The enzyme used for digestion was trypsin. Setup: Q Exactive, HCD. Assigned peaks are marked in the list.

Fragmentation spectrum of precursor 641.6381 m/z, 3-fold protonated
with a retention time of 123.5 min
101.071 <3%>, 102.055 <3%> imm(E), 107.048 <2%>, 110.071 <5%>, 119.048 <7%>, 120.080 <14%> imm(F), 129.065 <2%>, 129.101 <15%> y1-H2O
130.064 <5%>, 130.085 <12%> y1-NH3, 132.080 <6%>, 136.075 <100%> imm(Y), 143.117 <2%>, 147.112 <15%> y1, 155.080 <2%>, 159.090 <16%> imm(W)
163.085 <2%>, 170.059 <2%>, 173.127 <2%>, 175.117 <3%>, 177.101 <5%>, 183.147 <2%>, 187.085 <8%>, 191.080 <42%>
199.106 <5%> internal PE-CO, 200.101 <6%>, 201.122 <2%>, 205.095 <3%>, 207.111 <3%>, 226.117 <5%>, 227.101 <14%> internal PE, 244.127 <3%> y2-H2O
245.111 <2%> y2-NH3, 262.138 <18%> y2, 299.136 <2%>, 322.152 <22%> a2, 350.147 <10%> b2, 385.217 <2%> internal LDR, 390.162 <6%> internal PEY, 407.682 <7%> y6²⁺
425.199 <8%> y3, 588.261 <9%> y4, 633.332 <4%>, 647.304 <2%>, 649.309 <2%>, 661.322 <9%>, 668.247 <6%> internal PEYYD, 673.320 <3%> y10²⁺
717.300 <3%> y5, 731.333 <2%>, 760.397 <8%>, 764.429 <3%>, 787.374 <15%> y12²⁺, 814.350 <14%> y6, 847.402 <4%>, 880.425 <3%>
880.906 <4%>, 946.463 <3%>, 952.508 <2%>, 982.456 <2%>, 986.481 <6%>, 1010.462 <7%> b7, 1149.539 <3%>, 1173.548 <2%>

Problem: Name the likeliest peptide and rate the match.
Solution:
1. YWLDRFEVPEYYDK [99%]